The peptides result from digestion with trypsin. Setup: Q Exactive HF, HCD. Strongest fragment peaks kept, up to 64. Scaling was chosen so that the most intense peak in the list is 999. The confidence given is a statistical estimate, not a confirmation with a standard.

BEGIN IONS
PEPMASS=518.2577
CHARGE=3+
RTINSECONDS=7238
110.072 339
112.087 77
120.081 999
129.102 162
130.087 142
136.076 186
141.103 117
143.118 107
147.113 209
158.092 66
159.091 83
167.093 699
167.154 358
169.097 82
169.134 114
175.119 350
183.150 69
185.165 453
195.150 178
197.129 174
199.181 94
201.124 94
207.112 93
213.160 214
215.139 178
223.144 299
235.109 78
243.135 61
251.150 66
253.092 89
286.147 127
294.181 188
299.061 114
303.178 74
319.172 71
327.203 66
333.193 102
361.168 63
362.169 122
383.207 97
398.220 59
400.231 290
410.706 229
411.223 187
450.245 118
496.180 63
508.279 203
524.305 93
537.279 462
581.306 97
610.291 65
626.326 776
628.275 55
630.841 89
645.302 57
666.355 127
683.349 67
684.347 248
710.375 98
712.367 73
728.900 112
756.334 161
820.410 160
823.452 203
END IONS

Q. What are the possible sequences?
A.
- LFHDDQLFSFQR | 0.99

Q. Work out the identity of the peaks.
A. 110.072 (Imm-H), 112.087 (Imm-R-NH3), 120.081 (Imm-F), 158.092 (y1-NH3), 175.119 (y1), 303.178 (y2), 398.220 (b3), 450.245 (y3), 496.180 (int. HDDQ), 537.279 (y4), 628.275 (b5), 684.347 (y5), 756.334 (b6)

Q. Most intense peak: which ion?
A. The ion Imm-F accounts for m/z 120.081: the immonium ion of phenylalanine.

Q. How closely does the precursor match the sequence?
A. The computed m/z is 518.2563; the error is therefore +2.7 ppm.

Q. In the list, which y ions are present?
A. y1, y2, y3, y4 and y5.